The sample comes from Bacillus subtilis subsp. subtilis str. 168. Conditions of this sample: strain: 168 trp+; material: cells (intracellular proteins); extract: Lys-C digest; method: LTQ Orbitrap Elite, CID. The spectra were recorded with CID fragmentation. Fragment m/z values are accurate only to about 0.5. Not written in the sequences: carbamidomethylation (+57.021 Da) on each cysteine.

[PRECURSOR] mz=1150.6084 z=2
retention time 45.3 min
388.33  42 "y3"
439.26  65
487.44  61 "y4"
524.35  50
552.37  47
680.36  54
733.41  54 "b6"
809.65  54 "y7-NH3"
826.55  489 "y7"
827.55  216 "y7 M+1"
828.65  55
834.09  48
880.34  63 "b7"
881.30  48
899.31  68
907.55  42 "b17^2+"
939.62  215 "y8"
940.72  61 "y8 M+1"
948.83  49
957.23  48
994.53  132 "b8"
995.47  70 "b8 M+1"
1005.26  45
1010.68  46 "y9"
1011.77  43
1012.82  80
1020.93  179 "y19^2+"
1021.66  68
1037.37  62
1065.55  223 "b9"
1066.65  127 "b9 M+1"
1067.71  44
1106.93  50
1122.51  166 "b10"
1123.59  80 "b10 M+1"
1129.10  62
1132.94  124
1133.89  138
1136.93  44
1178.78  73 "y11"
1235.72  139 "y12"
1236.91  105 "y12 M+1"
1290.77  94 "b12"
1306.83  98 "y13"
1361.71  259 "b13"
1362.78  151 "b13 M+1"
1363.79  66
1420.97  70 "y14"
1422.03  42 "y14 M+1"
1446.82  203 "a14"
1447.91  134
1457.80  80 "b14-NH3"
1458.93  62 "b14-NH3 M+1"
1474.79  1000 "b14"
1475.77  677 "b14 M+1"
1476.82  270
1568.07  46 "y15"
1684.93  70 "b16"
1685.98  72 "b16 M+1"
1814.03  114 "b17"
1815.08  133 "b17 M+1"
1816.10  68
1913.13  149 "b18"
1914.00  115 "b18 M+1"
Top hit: MERTTNFNAGPAALPLEVLQK, probability 0.99
PTMs: none | Elemental formula: C101H166N28O31S | Calculated mass: 2299.1995 Da | Precursor mass error: +1.2 ppm | Matched intensity: 77% | Bond coverage: 12 of 20 | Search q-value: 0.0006 | Precursor neutral mass: 2299.202 Da